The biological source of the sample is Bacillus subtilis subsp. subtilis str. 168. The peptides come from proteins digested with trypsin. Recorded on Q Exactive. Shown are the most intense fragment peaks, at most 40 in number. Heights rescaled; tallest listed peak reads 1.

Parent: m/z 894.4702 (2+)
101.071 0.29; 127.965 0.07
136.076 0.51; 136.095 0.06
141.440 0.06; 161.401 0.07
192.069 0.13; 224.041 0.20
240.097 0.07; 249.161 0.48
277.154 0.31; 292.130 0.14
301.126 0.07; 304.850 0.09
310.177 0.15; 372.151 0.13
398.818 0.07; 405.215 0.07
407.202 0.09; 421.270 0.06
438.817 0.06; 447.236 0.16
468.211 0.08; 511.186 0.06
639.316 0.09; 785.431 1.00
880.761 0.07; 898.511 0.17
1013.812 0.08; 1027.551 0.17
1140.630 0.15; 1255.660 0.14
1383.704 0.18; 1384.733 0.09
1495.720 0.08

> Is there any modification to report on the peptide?
No modifications to list.

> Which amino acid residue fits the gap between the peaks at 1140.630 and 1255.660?
The peaks are 115.030 apart, matching aspartate (D) with residue mass 115.027.

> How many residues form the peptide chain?
Residue count: 15.

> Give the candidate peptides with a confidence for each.
IYQGADLELPQIHYK
P(correct): 0.99
Other contenders: -

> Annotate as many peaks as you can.
101.071 immonium Q, 136.076 immonium Y, 249.161 a2, 277.154 b2, 292.130 internal YQ, 310.177 y2, 372.151 internal QGAD, 405.215 b3, 447.236 y3, 785.431 y6, 898.511 y7, 1027.551 y8, 1140.630 y9, 1255.660 y10, 1383.704 y12

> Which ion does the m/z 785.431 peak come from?
The m/z 785.431 peak is y6, meaning the last 6 residues (PQIHYK), charge 1+.